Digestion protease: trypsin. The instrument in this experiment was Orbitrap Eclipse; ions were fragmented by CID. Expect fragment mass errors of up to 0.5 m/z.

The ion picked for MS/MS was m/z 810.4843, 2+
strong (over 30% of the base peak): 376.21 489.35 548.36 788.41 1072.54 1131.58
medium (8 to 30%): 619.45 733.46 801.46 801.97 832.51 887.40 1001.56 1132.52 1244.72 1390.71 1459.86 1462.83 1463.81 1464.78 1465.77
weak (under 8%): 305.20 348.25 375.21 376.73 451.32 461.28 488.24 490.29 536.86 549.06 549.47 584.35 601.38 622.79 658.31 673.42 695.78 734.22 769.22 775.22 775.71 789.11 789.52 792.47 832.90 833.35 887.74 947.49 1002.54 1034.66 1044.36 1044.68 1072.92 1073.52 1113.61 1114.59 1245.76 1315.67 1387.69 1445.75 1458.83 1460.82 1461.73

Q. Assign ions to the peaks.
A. 348.25 a(1), 376.21 b(1), 451.32 y(1), 461.28 a(2), 489.35 b(2), 490.29 b(2) isotope, 548.36 y(2), 601.38 y(3)-H2O, 619.45 y(3), 622.79 y(9)++, 673.42 b(4), 733.46 y(4), 788.41 b(5), 801.46 parent-H2O++, 832.51 y(5), 887.40 b(6), 947.49 y(6), 1001.56 b(7), 1002.54 b(7) isotope, 1034.66 y(7), 1044.68 a(8), 1072.54 b(8), 1113.61 y(8)-H2O, 1114.59 y(8)-NH3, 1131.58 y(8), 1132.52 y(8) isotope, 1244.72 y(9), 1245.76 y(9) isotope

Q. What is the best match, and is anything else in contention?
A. [+304.2071]-ALPSDVNAPK[+304.2071]
P(correct): 99%
Could also be: -

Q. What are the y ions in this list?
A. y1, y2, y3, y4, y5, y6, y7, y8 and y9.

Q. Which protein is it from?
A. Large ribosomal subunit protein bL20 (rplT, A0A291Q4I2), residues 116 to 125.

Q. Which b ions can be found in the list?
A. b1, b2, b4, b5, b6, b7 and b8.